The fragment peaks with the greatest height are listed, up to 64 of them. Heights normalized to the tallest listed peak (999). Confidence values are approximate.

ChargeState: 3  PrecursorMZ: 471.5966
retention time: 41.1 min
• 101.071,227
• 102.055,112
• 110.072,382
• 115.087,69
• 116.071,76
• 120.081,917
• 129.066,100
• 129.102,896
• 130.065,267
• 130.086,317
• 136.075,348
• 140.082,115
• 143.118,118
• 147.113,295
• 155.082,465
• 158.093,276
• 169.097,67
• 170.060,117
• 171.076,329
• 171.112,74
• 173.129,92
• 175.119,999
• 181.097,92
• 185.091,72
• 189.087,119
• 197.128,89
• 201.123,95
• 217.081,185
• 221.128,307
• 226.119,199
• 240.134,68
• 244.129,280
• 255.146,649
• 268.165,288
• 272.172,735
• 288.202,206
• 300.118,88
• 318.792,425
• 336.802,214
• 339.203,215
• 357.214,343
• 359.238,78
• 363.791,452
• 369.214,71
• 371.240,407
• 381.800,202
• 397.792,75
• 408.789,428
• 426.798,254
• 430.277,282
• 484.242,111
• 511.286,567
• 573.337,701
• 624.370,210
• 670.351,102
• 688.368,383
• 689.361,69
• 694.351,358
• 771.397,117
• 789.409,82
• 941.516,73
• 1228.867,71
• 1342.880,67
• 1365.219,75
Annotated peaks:
175.119: y1
272.172: y2
371.240: y3
573.337: y5
688.368: y6
789.409: y7
244.129: b2
357.214: b3
511.286: b5
624.370: b6
158.093: y1-NH3
255.146: y2-NH3
670.351: y6-H2O
771.397: y7-H2O
941.516: y9-H2O
226.119: b2-H2O
339.203: b3-H2O
268.165: int IPG
369.214: int PGLT
484.242: int PGLTD
Peptide matches:
#1 KDIPGLTDTTVPR	confident
Modifications: none
Chemical formula: C61H105N17O21
Monoisotopic mass: 1411.7671 Da
Error: +0.6 ppm
Explained intensity: 41%
Cleavages seen: 9 of 12
Order taken from the database: K1-D2, P4-G5

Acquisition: Sample: Homo sapiens. Conditions of this sample: strain: HUVEC (primary human umbilical vein endothelial cells); material: endothelial cells; treatment: interleukin 1-beta; extract: nuclear protein fraction; method: label-free DDA, Q Exactive. MS2 fragmentation method: HCD.